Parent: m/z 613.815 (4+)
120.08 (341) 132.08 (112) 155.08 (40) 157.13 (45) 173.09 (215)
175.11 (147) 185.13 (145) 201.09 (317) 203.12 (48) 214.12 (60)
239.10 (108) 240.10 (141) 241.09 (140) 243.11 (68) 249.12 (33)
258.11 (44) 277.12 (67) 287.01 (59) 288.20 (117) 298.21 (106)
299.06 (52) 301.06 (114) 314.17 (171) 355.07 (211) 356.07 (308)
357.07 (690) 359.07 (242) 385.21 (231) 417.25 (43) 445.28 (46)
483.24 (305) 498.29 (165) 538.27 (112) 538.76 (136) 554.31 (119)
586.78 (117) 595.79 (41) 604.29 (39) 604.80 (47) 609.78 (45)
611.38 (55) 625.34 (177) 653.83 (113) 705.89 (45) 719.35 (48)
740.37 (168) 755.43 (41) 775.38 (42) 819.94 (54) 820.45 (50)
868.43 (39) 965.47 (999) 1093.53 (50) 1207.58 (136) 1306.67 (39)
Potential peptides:
1) AEIALLFEQMVNQPQDAHEIR	99%
Modifications: none
Formula: C107H170N30O34S
Calculated mass: 2451.2216 Da
Bond coverage: 16 of 20
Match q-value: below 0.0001
Precursor neutral mass: 2451.231 Da
Explained peaks: y2 (288.20); y3 (417.25); y4 (554.31); y5 (625.34); y6 (740.37); y7 (868.43); y8 (965.47); y8²⁺ (483.24); y9 (1093.53); y10 (1207.58); y10²⁺ (604.29); y11 (1306.67); y11²⁺ (653.83); y12²⁺ (719.35); b2 (201.09); b3 (314.17); b4 (385.21); b5 (498.29); b6 (611.38); y9-H2O²⁺ (538.27); y9-NH3²⁺ (538.76); y10-NH3²⁺ (595.79); a2 (173.09); internal IA-CO (157.13); internal IA (185.13); internal VN (214.12); internal EQ-H2O (240.10); internal NQ (243.11); internal FE-CO (249.12); internal EQ (258.11); internal FE (277.12); internal IAL (298.21); internal ALLF (445.28); imm F (120.08); y10²⁺ 13C (604.80)

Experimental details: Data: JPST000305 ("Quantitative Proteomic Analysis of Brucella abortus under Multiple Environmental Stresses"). Biological source: Brucella abortus. Sample conditions: strain: 104-M; material: cells. The digest was prepared with trypsin. Mass spectrometer: Q Exactive.